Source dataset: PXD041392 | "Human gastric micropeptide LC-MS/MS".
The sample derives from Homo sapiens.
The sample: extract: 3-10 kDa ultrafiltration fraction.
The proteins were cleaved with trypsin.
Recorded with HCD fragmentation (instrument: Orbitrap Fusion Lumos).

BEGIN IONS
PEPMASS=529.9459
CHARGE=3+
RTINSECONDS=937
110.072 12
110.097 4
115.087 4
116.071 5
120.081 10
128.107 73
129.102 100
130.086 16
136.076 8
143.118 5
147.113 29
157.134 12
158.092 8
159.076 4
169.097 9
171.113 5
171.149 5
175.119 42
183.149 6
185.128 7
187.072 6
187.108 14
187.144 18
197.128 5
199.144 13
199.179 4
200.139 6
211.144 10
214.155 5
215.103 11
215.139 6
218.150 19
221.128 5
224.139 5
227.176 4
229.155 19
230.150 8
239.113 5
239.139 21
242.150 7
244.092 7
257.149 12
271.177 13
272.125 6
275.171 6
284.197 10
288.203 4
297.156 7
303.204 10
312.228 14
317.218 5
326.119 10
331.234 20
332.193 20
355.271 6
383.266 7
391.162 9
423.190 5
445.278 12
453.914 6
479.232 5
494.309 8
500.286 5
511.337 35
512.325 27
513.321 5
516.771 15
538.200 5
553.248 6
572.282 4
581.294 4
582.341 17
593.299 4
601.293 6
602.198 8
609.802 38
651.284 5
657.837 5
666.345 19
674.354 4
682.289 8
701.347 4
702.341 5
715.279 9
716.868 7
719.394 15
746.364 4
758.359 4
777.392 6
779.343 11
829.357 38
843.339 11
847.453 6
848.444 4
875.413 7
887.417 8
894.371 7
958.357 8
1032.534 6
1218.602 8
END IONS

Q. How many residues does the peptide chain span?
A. Number of residues: 15.

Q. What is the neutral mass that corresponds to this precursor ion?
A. Mass (neutral) 1586.816 Da, computed as (m/z − 1.00728) × 3.

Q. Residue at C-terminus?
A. Lysine, i.e. K.

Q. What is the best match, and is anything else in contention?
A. (ac)-LTIGEGQQHHLGGAK (85%); or something unlisted (15%)

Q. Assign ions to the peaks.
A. 129.10 -> y_1-H2O | 128.11 -> a_1 | 609.80 -> y_12++ | 147.11 -> y_1 | 239.14 -> b_2-H2O | 332.19 -> y_4 | 666.35 -> y_13++ | 229.16 -> a_2 | 218.15 -> y_2 | 582.34 -> y_6 | 130.09 -> y_1-NH3 | 719.39 -> y_7 | 516.77 -> y_10++ | 445.28 -> y_5 | 257.15 -> b_2 | 110.07 -> immonium H | 1218.60 -> y_12 | 716.87 -> y_14++ | 244.09 -> int. GEG | 1032.53 -> y_10 | 275.17 -> y_3 | 847.45 -> y_8 | 200.14 -> y_2-H2O | 601.29 -> y_12-NH3++ | 657.84 -> y_13-NH3++ | 572.28 -> b_10++ | 581.29 -> y_11++